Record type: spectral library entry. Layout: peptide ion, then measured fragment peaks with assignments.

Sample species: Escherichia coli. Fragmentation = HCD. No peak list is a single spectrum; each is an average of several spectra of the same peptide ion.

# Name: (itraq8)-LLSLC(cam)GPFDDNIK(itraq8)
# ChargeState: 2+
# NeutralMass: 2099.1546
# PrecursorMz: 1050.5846
│ mass/charge │ relative abundance │ label │
│ 101.089 │ 18 │  │
│ 103.089 │ 16 │  │
│ 105.096 │ 22 │  │
│ 110.072 │ 215 │  │
│ 129.104 │ 36 │  │
│ 130.087 │ 16 │  │
│ 133.044 │ 35 │ C(cam) immonium │
│ 136.077 │ 102 │  │
│ 139.088 │ 144 │  │
│ 141.094 │ 122 │  │
│ 141.104 │ 163 │  │
│ 143.101 │ 235 │  │
│ 145.101 │ 295 │  │
│ 145.111 │ 165 │  │
│ 147.109 │ 260 │  │
│ 149.118 │ 168 │  │
│ 155.083 │ 42 │ internal GP │
│ 157.098 │ 77 │  │
│ 159.093 │ 49 │  │
│ 159.105 │ 73 │  │
│ 161.112 │ 71 │  │
│ 162.095 │ 39 │  │
│ 163.099 │ 47 │  │
│ 163.112 │ 127 │  │
│ 165.119 │ 78 │  │
│ 166.103 │ 60 │  │
│ 169.099 │ 74 │  │
│ 169.135 │ 19 │  │
│ 175.120 │ 55 │  │
│ 188.112 │ 70 │  │
│ 197.130 │ 45 │  │
│ 201.185 │ 678 │  │
│ 203.185 │ 182 │  │
│ 205.192 │ 210 │  │
│ 215.123 │ 30 │  │
│ 217.136 │ 39 │  │
│ 219.195 │ 493 │  │
│ 221.196 │ 131 │  │
│ 223.203 │ 153 │  │
│ 233.132 │ 53 │  │
│ 251.144 │ 37 │  │
│ 259.095 │ 151 │  │
│ 296.199 │ 25 │  │
│ 304.228 │ 97 │  │
│ 305.211 │ 350 │ intact tag │
│ 323.223 │ 116 │  │
│ 390.302 │ 154 │ a1 │
│ 406.261 │ 27 │  │
│ 417.180 │ 37 │ internal GPFD │
│ 417.298 │ 48 │  │
│ 418.297 │ 1000 │ b1 │
│ 450.317 │ 32 │  │
│ 451.319 │ 616 │ y1 │
│ 475.184 │ 39 │ internal PFDD │
│ 503.387 │ 103 │ a2 │
│ 531.383 │ 426 │ b2 │
│ 564.406 │ 112 │ y2 │
│ 590.420 │ 29 │ a3 │
│ 600.406 │ 154 │ b3-H2O │
│ 618.414 │ 289 │ b3 │
│ 678.450 │ 198 │ y3 │
│ 703.503 │ 47 │ a4 │
│ 713.488 │ 129 │ b4-H2O │
│ 731.500 │ 140 │ b4 │
│ 793.470 │ 113 │ y4 │
│ 800.521 │ 57 │  │
│ 863.539 │ 70 │ a5 │
│ 891.531 │ 144 │ b5 │
│ 905.442 │ 18 │  │
│ 908.496 │ 62 │ y5 │
│ 948.551 │ 124 │ b6 │
│ 1042.077 │ 44 │ prec-NH3++ │
│ 1152.627 │ 82 │ y7 │
│ 1192.655 │ 40 │  │
│ 1209.647 │ 113 │ y8 │
│ 1307.702 │ 82 │ b9 │
│ 1308.689 │ 39 │ b9 M+1 │
│ 1369.675 │ 81 │ y9 │
│ 1378.666 │ 30 │  │
│ 1422.722 │ 75 │ b10 │
│ 1424.713 │ 39 │  │
│ 1536.766 │ 76 │ b11 │
│ 1538.751 │ 28 │  │
│ 1569.778 │ 44 │ y11 │
│ 1570.796 │ 58 │ y11 M+1 │
│ 1650.828 │ 51 │  │
│ 1682.878 │ 67 │ y12 │
│ 1779.919 │ 20 │  │
│ 1795.975 │ 173 │  │
Probability correct: 0.99

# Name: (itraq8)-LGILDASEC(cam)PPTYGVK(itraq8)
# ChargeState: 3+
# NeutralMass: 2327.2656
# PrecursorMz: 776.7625
│ mass/charge │ relative abundance │ label │
│ 101.072 │ 244 │  │
│ 102.056 │ 280 │ E immonium │
│ 104.054 │ 123 │  │
│ 110.072 │ 750 │  │
│ 129.067 │ 112 │  │
│ 129.103 │ 178 │  │
│ 130.066 │ 109 │  │
│ 133.044 │ 271 │ C(cam) immonium │
│ 136.077 │ 1000 │ Y immonium │
│ 139.087 │ 243 │  │
│ 141.094 │ 222 │  │
│ 141.103 │ 231 │  │
│ 143.101 │ 343 │  │
│ 143.110 │ 84 │  │
│ 145.101 │ 439 │  │
│ 145.111 │ 219 │  │
│ 147.109 │ 349 │  │
│ 149.117 │ 275 │  │
│ 155.082 │ 102 │  │
│ 157.098 │ 254 │  │
│ 159.092 │ 349 │  │
│ 159.105 │ 120 │  │
│ 160.089 │ 101 │  │
│ 161.111 │ 169 │  │
│ 162.096 │ 109 │  │
│ 163.099 │ 266 │  │
│ 163.112 │ 202 │  │
│ 165.119 │ 165 │  │
│ 166.103 │ 450 │  │
│ 169.135 │ 368 │  │
│ 171.114 │ 106 │  │
│ 175.120 │ 439 │  │
│ 181.098 │ 89 │  │
│ 183.151 │ 83 │  │
│ 197.130 │ 242 │  │
│ 198.089 │ 94 │  │
│ 199.109 │ 240 │  │
│ 201.124 │ 89 │  │
│ 201.184 │ 905 │  │
│ 203.185 │ 287 │  │
│ 205.191 │ 263 │  │
│ 213.088 │ 138 │  │
│ 215.122 │ 85 │  │
│ 216.099 │ 95 │  │
│ 219.194 │ 894 │  │
│ 221.195 │ 245 │  │
│ 223.202 │ 239 │  │
│ 226.120 │ 112 │  │
│ 227.104 │ 263 │  │
│ 228.135 │ 79 │  │
│ 229.118 │ 104 │  │
│ 232.142 │ 120 │  │
│ 259.095 │ 278 │  │
│ 261.102 │ 117 │  │
│ 270.109 │ 198 │  │
│ 278.152 │ 89 │  │
│ 296.162 │ 96 │  │
│ 305.211 │ 417 │ intact tag │
│ 322.190 │ 216 │  │
│ 323.223 │ 571 │  │
│ 326.172 │ 132 │  │
│ 404.280 │ 230 │  │
│ 418.297 │ 268 │ b1 │
│ 419.254 │ 84 │  │
│ 437.214 │ 84 │  │
│ 440.280 │ 270 │  │
│ 451.318 │ 738 │ y1 │
│ 468.277 │ 246 │  │
│ 475.317 │ 193 │ b2 │
│ 484.789 │ 95 │ y6++ │
│ 532.337 │ 89 │  │
│ 532.837 │ 362 │  │
│ 533.322 │ 468 │ y7++ │
│ 539.313 │ 330 │  │
│ 539.841 │ 86 │  │
│ 582.374 │ 181 │  │
│ 588.403 │ 190 │ b3 │
│ 607.412 │ 201 │ y3 │
│ 617.892 │ 222 │  │
│ 646.384 │ 264 │  │
│ 653.408 │ 138 │  │
│ 698.381 │ 91 │  │
│ 701.483 │ 93 │ b4 │
│ 761.456 │ 116 │  │
│ 768.442 │ 83 │  │
│ 770.466 │ 96 │ y4 │
│ 808.413 │ 235 │  │
│ 816.510 │ 187 │ b5 │
│ 817.494 │ 88 │  │
│ 827.418 │ 119 │  │
│ 921.504 │ 203 │  │
│ 927.489 │ 210 │ y14++ │
│ 960.947 │ 83 │  │
│ 968.574 │ 110 │ y6 │
│ 1065.631 │ 131 │ y7 │
│ 1077.595 │ 145 │  │
│ 1103.606 │ 101 │ b8 │
│ 1150.560 │ 80 │  │
│ 1151.572 │ 97 │  │
│ 1249.616 │ 84 │  │
Probability correct: 0.99

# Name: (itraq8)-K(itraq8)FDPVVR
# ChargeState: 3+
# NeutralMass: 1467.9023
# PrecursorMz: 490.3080
│ mass/charge │ relative abundance │ label │
│ 101.088 │ 19 │  │
│ 103.089 │ 17 │  │
│ 105.095 │ 18 │  │
│ 110.072 │ 71 │  │
│ 130.098 │ 21 │  │
│ 136.077 │ 13 │  │
│ 139.087 │ 54 │  │
│ 141.094 │ 43 │  │
│ 141.103 │ 36 │  │
│ 142.098 │ 51 │  │
│ 143.101 │ 83 │  │
│ 143.110 │ 21 │  │
│ 145.101 │ 96 │  │
│ 145.111 │ 41 │  │
│ 147.109 │ 73 │  │
│ 149.117 │ 42 │  │
│ 153.109 │ 61 │  │
│ 157.098 │ 45 │  │
│ 157.109 │ 13 │ y1-H2O │
│ 158.082 │ 12 │  │
│ 158.093 │ 70 │ y1-NH3 │
│ 159.105 │ 50 │  │
│ 160.089 │ 25 │  │
│ 161.111 │ 56 │  │
│ 162.095 │ 13 │  │
│ 163.099 │ 37 │  │
│ 163.112 │ 77 │  │
│ 165.118 │ 46 │  │
│ 166.102 │ 42 │  │
│ 169.134 │ 109 │ internal PV-CO │
│ 170.100 │ 13 │  │
│ 175.120 │ 428 │ y1 │
│ 187.127 │ 14 │  │
│ 188.111 │ 17 │  │
│ 188.152 │ 13 │  │
│ 194.127 │ 12 │  │
│ 197.129 │ 112 │ internal PV │
│ 198.077 │ 22 │  │
│ 201.184 │ 297 │  │
│ 203.185 │ 76 │  │
│ 205.191 │ 99 │  │
│ 214.156 │ 20 │  │
│ 219.195 │ 155 │  │
│ 221.195 │ 40 │  │
│ 223.202 │ 45 │  │
│ 257.162 │ 100 │ y2-NH3 │
│ 259.094 │ 53 │  │
│ 274.189 │ 36 │ y2 │
│ 296.198 │ 31 │ internal PVV │
│ 304.228 │ 23 │  │
│ 305.211 │ 78 │ intact tag │
│ 322.238 │ 26 │  │
│ 323.222 │ 25 │  │
│ 355.261 │ 25 │  │
│ 356.230 │ 12 │ y3-NH3 │
│ 368.759 │ 18 │  │
│ 369.259 │ 149 │ b1++ │
│ 373.259 │ 14 │ y3 │
│ 376.248 │ 33 │  │
│ 388.285 │ 19 │  │
│ 418.296 │ 16 │  │
│ 420.246 │ 25 │  │
│ 428.797 │ 33 │  │
│ 433.308 │ 15 │  │
│ 442.794 │ 37 │ b2++ │
│ 451.314 │ 36 │  │
│ 452.304 │ 20 │ y4-H2O │
│ 453.284 │ 78 │ y4-NH3 │
│ 470.311 │ 1000 │ y4 │
│ 499.807 │ 39 │  │
│ 500.308 │ 422 │ b3++ │
│ 519.328 │ 15 │  │
│ 548.835 │ 26 │ b4++ │
│ 582.857 │ 70 │  │
│ 585.338 │ 20 │ y5 │
│ 598.370 │ 22 │ b5++ │
│ 625.869 │ 30 │  │
│ 652.898 │ 12 │  │
│ 653.906 │ 15 │  │
│ 654.402 │ 16 │  │
│ 654.903 │ 31 │  │
│ 662.911 │ 15 │  │
│ 663.909 │ 24 │  │
│ 695.404 │ 111 │  │
│ 732.407 │ 51 │ y6 │
│ 742.387 │ 15 │  │
│ 781.423 │ 43 │  │
│ 834.482 │ 13 │  │
│ 837.498 │ 17 │  │
│ 839.494 │ 25 │  │
│ 842.503 │ 14 │  │
│ 851.491 │ 17 │  │
│ 853.496 │ 15 │  │
│ 855.510 │ 19 │  │
│ 857.511 │ 29 │  │
│ 859.518 │ 17 │  │
│ 860.504 │ 31 │  │
│ 946.523 │ 13 │  │
│ 1022.604 │ 13 │  │
│ 1164.708 │ 26 │  │
Probability correct: 0.99